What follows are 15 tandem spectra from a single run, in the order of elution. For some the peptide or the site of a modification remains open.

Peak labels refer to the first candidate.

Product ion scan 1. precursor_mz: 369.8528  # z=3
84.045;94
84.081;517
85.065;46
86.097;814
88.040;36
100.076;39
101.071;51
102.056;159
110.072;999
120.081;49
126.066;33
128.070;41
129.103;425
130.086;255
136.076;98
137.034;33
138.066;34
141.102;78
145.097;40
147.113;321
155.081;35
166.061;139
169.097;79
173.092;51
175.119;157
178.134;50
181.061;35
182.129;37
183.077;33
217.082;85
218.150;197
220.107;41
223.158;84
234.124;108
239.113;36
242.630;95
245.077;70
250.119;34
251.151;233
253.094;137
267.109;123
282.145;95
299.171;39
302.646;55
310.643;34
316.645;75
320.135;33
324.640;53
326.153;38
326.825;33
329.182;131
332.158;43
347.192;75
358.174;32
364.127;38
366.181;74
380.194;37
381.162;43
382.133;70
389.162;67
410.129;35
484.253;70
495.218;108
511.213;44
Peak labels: none
Proposed peptide: none found

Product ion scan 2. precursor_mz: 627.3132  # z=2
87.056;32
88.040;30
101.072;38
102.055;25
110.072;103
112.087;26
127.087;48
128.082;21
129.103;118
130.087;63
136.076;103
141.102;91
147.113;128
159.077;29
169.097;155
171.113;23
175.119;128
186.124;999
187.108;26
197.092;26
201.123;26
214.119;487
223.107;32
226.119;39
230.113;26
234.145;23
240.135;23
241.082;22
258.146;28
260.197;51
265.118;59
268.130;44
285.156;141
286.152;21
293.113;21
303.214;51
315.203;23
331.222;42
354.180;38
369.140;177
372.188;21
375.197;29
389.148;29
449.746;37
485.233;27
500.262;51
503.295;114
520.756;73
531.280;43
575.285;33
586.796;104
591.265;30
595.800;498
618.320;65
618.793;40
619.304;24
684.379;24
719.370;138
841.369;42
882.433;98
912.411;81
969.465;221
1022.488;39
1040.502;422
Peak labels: y1 147.113, y2 303.214, y4 503.295, y5 618.320, y6 719.370, y7 882.433, y8 969.465, y8^2 485.233, y9 1040.502, y9^2 520.756, b2 214.119, b3 285.156, b4 372.188, y1-H2O 129.103, y1-NH3 130.087, y9-H2O 1022.488, b2-NH3 197.092, b3-NH3 268.130, b4-H2O 354.180, a1 87.056, a2 186.124, prec-NH3^2 618.793, internal AS 159.077, internal VA 171.113, internal VAS-H2O 240.135, internal VAS 258.146, internal YT 265.118, internal ER 286.152, D immonium 88.040, E immonium 102.055, R-NH3 immonium 112.087, Y immonium 136.076
Proposed peptide: NVASYTDAERK (prob. 99%)

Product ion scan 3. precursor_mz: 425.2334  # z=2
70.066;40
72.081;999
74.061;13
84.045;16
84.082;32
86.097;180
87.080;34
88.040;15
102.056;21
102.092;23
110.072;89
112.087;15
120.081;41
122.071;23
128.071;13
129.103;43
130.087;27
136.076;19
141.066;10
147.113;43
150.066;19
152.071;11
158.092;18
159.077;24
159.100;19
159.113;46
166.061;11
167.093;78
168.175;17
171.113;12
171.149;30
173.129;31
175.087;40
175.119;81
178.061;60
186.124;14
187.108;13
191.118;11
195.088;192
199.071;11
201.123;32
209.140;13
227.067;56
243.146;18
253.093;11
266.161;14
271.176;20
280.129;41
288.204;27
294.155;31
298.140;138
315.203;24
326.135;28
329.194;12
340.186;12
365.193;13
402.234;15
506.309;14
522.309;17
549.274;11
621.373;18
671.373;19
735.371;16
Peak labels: y1 147.113, y3 315.203, y4 402.234, y5 549.274, y7 735.371, b2 201.123, y1-H2O 129.103, y1-NH3 130.087, y7-CH4SO 671.373, a2 173.129, internal SV-CO 159.113, internal SV 187.108, P immonium 70.066, V immonium 72.081, K-NH3 immonium 84.082, L/I immonium 86.097
Proposed peptide: LSVM[Oxidation]SPAK with an M+1 precursor (prob. 85%)

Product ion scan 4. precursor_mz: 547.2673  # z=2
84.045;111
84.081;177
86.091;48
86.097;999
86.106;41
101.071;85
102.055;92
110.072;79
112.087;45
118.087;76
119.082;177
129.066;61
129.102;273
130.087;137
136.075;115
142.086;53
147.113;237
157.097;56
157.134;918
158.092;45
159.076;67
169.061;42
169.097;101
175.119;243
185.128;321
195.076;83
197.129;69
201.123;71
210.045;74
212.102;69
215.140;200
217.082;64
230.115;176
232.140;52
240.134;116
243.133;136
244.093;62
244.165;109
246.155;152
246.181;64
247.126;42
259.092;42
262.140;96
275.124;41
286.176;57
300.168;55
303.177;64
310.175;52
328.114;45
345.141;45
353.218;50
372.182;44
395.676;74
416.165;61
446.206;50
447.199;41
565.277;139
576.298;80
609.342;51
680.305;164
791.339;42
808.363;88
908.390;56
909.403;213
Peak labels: y1 175.119, y2 246.155, y4 565.277, y5 680.305, y6 808.363, y7 909.403, b2 185.128, b3 286.176, y1-NH3 158.092, y3-NH3 447.199, y6-NH3 791.339, y6-H2O^2 395.676, y7-H2O^2 446.206, a2 157.134, internal IT-H2O 197.129, internal TQ-H2O 212.102, internal IT 215.140, internal DT 217.082, internal TQ 230.115, internal QD 244.093, internal TQD 345.141, Q-NH3 immonium 84.045, L/I immonium 86.097, Q immonium 101.071, R-NH3 immonium 112.087
Proposed peptide: AITQDTW[Dioxidation]AR (prob. 90%)

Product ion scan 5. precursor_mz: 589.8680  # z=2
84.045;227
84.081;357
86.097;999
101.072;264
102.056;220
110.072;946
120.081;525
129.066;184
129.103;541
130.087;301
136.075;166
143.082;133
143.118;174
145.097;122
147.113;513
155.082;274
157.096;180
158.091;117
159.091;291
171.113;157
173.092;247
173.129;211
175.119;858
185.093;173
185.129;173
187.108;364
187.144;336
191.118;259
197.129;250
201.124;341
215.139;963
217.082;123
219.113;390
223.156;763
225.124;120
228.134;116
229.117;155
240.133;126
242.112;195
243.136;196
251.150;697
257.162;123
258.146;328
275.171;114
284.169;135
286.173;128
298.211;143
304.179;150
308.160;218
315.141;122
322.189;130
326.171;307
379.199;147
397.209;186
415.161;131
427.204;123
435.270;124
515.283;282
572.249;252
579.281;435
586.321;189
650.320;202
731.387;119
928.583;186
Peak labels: y1 147.113, y2 275.171, y8 928.583, b2 251.150, b3 322.189, b4 435.270, y1-H2O 129.103, y1-NH3 130.087, y2-H2O 257.162, y2-NH3 258.146, b3-H2O 304.179, a2 223.156, internal LAL 298.211, Q-NH3 immonium 84.045, K-NH3 immonium 84.081, L/I immonium 86.097, Q immonium 101.072, H immonium 110.072
Proposed peptide: HLALIAK[Carboxymethyl]VQK (prob. 65%)

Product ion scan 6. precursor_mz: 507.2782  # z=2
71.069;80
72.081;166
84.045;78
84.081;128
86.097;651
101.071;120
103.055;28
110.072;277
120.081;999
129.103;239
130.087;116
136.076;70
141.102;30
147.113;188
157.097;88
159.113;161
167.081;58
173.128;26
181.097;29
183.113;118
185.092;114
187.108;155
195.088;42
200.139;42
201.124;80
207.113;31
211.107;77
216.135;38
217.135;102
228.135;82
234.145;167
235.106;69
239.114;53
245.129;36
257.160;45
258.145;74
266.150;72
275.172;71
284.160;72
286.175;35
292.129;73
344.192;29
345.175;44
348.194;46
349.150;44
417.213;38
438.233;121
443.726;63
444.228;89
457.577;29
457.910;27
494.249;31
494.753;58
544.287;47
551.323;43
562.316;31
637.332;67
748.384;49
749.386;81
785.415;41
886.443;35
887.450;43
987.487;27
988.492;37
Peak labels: y1 147.113, y2 275.172, y3 438.233, y4 551.323, y6 785.415, b2 228.135, y1-H2O 129.103, y1-NH3 130.087, y2-H2O 257.160, y2-NH3 258.145, b2-NH3 211.107, b4-H2O 444.228, a2 200.139, internal SF-CO 207.113, internal SF 235.106, internal YQ 292.129, internal SFI 348.194, internal NSF 349.150, Q-NH3 immonium 84.045, K-NH3 immonium 84.081, L/I immonium 86.097, Q immonium 101.071, F immonium 120.081, Y immonium 136.076
Proposed peptide: LNSFIYQK with an M+1 precursor (prob. 99%)

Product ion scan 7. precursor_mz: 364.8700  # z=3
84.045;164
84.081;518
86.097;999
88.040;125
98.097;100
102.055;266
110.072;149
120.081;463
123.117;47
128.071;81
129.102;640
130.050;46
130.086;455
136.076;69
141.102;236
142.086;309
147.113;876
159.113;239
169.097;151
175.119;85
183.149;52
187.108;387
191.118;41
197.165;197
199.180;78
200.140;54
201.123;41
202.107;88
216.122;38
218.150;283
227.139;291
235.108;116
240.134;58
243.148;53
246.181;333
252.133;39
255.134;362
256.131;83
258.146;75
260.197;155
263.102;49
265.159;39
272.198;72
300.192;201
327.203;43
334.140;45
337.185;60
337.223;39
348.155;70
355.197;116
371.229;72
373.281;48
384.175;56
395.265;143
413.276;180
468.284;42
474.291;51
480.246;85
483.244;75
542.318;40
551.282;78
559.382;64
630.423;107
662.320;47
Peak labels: y1 147.113, y2 218.150, y4 480.246, y5 551.282, b2 300.192, b3 413.276, b4 542.318, y1-H2O 129.102, y1-NH3 130.086, y2-H2O 200.140, y2-NH3 201.123, y6-H2O 662.320, b2-NH3^2 142.086, b3-H2O 395.265, a1 159.113, a2 272.198, internal DF-CO 235.108, internal DF 263.102, internal ADF 334.140, E-H2O immonium 84.045, K-NH3 immonium 84.081, L/I immonium 86.097, D immonium 88.040, E immonium 102.055, F immonium 120.081
Proposed peptide: K[Carboxymethyl]LIEADFAK (prob. 75%)

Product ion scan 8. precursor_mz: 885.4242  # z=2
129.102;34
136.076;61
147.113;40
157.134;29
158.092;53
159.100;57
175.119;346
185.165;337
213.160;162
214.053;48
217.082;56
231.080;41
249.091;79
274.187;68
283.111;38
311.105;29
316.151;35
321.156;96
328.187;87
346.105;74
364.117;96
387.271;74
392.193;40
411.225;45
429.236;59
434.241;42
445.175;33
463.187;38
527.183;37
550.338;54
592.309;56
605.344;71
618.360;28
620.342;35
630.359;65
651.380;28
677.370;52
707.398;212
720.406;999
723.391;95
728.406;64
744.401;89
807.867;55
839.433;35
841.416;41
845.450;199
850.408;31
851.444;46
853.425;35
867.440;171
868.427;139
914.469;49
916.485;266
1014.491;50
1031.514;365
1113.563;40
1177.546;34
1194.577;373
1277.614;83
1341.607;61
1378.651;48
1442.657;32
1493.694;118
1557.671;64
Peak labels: y1 175.119, y2 274.187, y3 387.271, y5 630.359, y6 744.401, y7 845.450, y8 916.485, y9 1031.514, y10 1194.577, y11 1341.607, y12 1442.657, b2 213.160, b3 328.187, b4 429.236, y1-NH3 158.092, y9-NH3 1014.491, y10-NH3 1177.546, y11-CH4SO 1277.614, y13-CH4SO 1493.694, b4-H2O 411.225, a2 185.165, prec-CH4SO^2 853.425, internal DT 217.082, internal TM[Oxidation]-H2O 231.080, internal TM[Oxidation] 249.091, internal M[Oxidation]Y-CO 283.111, internal M[Oxidation]Y 311.105, internal VDT 316.151, internal DTM[Oxidation]-H2O 346.105, internal DTM[Oxidation] 364.117, internal VDTM[Oxidation] 463.187, internal DTM[Oxidation]Y 527.183, Y immonium 136.076
Proposed peptide: IVDTM[Oxidation]YN[Deamidated]ATNNELVR (prob. 99%)

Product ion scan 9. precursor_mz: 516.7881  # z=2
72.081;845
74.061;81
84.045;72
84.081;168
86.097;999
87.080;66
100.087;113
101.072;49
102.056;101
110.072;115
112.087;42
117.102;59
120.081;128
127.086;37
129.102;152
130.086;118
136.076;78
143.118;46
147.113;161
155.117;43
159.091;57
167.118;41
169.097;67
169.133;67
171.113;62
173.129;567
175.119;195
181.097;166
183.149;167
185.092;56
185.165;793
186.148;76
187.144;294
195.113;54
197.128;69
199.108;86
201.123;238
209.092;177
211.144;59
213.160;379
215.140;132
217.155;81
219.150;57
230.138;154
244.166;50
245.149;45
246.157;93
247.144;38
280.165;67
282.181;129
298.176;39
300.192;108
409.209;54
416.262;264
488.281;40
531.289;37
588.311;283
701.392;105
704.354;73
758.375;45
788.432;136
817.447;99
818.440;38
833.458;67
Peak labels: y1 175.119, y4 488.281, y6 704.354, y7 817.447, b2 215.140, b2-H2O 197.128, a1 74.061, a2 187.144, E-H2O immonium 84.045, L/I immonium 86.097, E immonium 102.056, R-NH3 immonium 112.087
Proposed peptide: TLLTDEALR with an M+1 precursor (prob. 35%)

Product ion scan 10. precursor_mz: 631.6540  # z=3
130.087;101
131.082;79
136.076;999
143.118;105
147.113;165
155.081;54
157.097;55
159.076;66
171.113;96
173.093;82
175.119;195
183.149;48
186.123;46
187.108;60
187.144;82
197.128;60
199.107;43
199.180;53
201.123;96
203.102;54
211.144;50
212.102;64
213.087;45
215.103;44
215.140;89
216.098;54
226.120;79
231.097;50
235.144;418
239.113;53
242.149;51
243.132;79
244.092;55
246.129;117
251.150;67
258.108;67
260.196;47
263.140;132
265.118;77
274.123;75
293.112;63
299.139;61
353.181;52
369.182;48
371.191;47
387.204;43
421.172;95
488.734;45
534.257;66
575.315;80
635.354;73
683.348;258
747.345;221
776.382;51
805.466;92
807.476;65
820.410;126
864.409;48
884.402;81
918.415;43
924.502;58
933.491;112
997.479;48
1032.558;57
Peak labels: y1 175.119, y6 747.345, y7 884.402, y8 997.479, b2 263.140, y6-CH4SO 683.348, y7-CH4SO 820.410, y8-CH4SO 933.491, y9-CH4SO 1032.558, a2 235.144, internal EQL-H2O 353.181, internal EQL 371.191, internal YEQ 421.172, internal YEQL 534.257, Y immonium 136.076
Proposed peptide: VYYEQLVLHPEAQM[Oxidation]R with an M+1 precursor (prob. 60%); VYYEQLVLHP[Oxidation]EAQMR with an M+1 precursor (prob. 10%)
The fragments leave the site open.

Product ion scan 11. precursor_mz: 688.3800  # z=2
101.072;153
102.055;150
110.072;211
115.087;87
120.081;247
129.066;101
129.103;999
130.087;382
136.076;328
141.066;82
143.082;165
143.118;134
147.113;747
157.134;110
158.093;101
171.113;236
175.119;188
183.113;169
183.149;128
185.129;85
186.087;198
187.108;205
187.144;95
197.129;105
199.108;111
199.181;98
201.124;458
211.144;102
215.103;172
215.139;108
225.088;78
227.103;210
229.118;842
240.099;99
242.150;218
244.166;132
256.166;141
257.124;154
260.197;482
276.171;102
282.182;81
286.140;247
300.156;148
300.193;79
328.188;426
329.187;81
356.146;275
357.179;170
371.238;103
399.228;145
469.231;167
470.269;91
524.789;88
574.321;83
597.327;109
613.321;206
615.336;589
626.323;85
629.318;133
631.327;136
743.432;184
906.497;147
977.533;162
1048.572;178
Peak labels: none
Proposed peptide: no confident match

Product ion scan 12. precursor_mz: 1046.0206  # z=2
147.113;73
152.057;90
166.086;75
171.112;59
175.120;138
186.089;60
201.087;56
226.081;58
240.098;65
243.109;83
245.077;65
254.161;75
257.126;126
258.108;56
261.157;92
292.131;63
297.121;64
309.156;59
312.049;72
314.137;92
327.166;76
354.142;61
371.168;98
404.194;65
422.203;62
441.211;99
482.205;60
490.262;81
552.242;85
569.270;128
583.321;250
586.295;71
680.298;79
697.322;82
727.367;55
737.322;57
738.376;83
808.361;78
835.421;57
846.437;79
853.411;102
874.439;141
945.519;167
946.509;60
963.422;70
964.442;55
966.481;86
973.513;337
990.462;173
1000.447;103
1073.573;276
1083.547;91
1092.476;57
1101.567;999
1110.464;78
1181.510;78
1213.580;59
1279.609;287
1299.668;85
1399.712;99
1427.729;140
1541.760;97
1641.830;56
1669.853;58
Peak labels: y1 166.086, y4 422.203, y9 990.462, b2 254.161, b5 583.321, b7 727.367, b8 874.439, b9 973.513, b10 1101.567, b12 1299.668, b13 1427.729, b14 1541.760, b15^2 835.421, y4-H2O 404.194, b10-H2O 1083.547, a9 945.519, a10 1073.573, internal QGA 257.126, internal GSF 292.131, internal QPT-H2O 309.156, internal QPT 327.166, internal QNQ 371.168, internal PTQN 441.211, internal PTQNQ 569.270, internal PTQNQQ 697.322
Proposed peptide: RPTIDGSFVQPTQNQQGAF (prob. 99%)

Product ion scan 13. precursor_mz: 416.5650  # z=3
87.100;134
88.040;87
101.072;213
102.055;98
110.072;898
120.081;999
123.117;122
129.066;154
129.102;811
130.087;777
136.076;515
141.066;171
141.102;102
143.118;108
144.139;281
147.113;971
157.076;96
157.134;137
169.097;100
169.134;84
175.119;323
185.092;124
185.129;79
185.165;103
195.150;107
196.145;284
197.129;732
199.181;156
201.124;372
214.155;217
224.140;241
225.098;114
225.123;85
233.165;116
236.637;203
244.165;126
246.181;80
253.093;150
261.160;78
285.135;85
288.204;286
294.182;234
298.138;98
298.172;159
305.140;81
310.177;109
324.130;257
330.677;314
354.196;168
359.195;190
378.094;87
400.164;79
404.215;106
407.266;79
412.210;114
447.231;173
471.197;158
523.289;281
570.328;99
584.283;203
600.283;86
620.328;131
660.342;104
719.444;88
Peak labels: y1 147.113, y2 294.182, y3 407.266, y5^2 354.196, y7^2 447.231, y1-H2O 129.102, y1-NH3 130.087, b2-H2O 224.140, b2-NH3 225.123, b5-H2O 523.289, b7-H2O^2 412.210, a1 101.072, a2 214.155, D immonium 88.040, H immonium 110.072, F immonium 120.081
Proposed peptide: QLIADH[Oxidation]FLFK (prob. 35%)

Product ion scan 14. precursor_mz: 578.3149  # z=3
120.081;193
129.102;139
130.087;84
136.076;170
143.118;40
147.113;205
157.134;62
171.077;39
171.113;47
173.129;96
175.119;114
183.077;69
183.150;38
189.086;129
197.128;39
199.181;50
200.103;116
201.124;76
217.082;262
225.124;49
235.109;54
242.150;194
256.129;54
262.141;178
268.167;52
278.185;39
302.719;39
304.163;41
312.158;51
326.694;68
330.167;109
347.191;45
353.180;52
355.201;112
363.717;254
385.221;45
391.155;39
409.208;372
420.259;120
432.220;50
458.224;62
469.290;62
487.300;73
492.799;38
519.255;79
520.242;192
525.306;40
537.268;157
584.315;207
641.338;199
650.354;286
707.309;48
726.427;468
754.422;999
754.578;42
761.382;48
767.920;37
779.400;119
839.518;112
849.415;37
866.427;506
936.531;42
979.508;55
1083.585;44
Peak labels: y1 147.113, y2 262.141, y3 409.208, y4 537.268, y5 650.354, y6 779.400, y7 866.427, y8 979.508, b2 200.103, b4 469.290, b5 584.315, b6 641.338, b7 754.422, b10 1083.585, y1-H2O 129.102, y1-NH3 130.087, y4-H2O 519.255, y4-NH3 520.242, y6-H2O 761.382, b2-NH3 183.077, b9-H2O 936.531, a7 726.427, internal GL-CO 143.118, internal GL 171.113, internal IS-CO 173.129, internal SE-CO 189.086, internal IS 201.124, internal SE 217.082, internal QL 242.150, internal ISE-H2O 312.158, internal ISE 330.167, internal LRN[Deamidated] 385.221, internal SELQ 458.224, F immonium 120.081
Proposed peptide: AQLRN[Deamidated]GLISELQFDK (prob. 99%)

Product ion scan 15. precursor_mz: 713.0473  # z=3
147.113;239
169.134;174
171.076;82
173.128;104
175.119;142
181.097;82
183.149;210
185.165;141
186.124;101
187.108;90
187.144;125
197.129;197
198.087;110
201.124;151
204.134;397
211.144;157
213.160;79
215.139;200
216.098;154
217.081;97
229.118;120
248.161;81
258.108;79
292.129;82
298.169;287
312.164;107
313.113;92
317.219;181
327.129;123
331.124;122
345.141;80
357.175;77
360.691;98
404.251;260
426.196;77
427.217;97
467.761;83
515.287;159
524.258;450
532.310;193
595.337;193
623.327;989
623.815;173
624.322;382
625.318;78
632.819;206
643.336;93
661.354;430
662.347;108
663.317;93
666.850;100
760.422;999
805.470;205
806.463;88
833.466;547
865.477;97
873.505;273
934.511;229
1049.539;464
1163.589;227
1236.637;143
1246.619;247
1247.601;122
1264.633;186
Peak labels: y1 147.113, y2 204.134, y3 317.219, y4 404.251, y5 532.310, y6 661.354, y7 760.422, y8 873.505, b5 524.258, b6 623.327, b6^2 312.164, b7^2 360.691, b8 833.466, b9 934.511, b9^2 467.761, b10 1049.539, b11 1163.589, b12 1264.633, b12^2 632.819, y2-H2O 186.124, y2-NH3 187.108, y5-NH3 515.287, y6-H2O 643.336, b12-H2O 1246.619, b12-NH3 1247.601, b12-H2O^2 623.815, a8 805.470, a12 1236.637, internal VP-CO 169.134, internal SL-CO 173.128, internal PI-CO 183.149, internal IV-CO 185.165, internal IT-CO 187.144, internal VP 197.129, internal NT-H2O 198.087, internal SL 201.124, internal PI 211.144, internal IV 213.160, internal IT 215.139, internal NT 216.098, internal TD 217.081, internal VE 229.118, internal EQ 258.108, internal TDN-H2O 313.113, internal EQS-H2O 327.129, internal TDN 331.124, internal EQS 345.141, internal VEQ 357.175, internal PITD 427.217
Proposed peptide: VD[Dehydrated]GNRVPITDNTIVEQSLGK (prob. 85%)

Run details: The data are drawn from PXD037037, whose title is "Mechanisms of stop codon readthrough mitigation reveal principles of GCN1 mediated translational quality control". The study's record names Caenorhabditis elegans and Homo sapiens. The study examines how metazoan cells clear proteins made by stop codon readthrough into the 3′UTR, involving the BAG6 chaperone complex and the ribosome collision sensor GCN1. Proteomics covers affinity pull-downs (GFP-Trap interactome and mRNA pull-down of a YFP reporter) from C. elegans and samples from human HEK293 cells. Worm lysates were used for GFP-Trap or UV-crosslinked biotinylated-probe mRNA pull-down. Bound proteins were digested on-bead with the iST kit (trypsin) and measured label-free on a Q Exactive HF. Proteins were subjected to digestion with trypsin. For these measurements the instrument was Q Exactive HF and fragmentation was done by HCD.